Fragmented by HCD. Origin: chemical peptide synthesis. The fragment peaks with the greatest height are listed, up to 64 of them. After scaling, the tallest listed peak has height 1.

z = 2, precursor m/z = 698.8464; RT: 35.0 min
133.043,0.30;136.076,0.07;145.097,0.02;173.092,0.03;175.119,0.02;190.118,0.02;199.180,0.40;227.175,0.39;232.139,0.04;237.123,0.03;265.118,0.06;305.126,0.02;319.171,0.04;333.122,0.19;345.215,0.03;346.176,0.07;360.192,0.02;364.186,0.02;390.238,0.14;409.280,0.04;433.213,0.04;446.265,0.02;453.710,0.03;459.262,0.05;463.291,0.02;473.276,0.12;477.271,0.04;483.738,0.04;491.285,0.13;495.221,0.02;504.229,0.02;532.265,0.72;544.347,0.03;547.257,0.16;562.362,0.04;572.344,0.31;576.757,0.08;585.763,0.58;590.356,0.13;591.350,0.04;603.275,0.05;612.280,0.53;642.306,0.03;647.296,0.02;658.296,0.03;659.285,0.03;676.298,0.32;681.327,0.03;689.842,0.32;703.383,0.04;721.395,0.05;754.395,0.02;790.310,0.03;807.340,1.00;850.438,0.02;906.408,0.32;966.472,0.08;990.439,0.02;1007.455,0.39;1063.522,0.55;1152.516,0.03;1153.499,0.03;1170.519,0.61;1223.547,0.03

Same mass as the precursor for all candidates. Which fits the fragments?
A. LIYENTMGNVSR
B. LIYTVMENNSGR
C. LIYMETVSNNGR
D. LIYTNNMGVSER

Chosen: B (LIYTVMENNSGR).

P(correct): 99%
Interpreted peaks: 175.119 [y1] | 232.139 [y2] | 319.171 [y3] | 433.213 [y4] | 547.257 [y5] | 676.298 [y6] | 807.340 [y7] | 906.408 [y8] | 453.710 [y8²⁺] | 1007.455 [y9] | 504.229 [y9²⁺] | 1170.519 [y10] | 585.763 [y10²⁺] | 642.306 [y11²⁺] | 227.175 [b2] | 390.238 [b3] | 491.285 [b4] | 590.356 [b5] | 721.395 [b6] | 850.438 [b7] | 790.310 [y7-NH3] | 495.221 [y9-H2O²⁺] | 1152.516 [y10-H2O] | 1153.499 [y10-NH3] | 576.757 [y10-H2O²⁺] | 473.276 [b4-H2O] | 572.344 [b5-H2O] | 703.383 [b6-H2O] | 199.180 [a2] | 463.291 [a4] | 562.362 [a5] | 689.842 [parent-H2O²⁺] | 237.123 [int(YT-CO)] | 265.118 [int(YT)] | 346.176 [int(YTV-H2O)] | 364.186 [int(YTV)] | 477.271 [int(IYTV)] | 136.076 [imm. Y]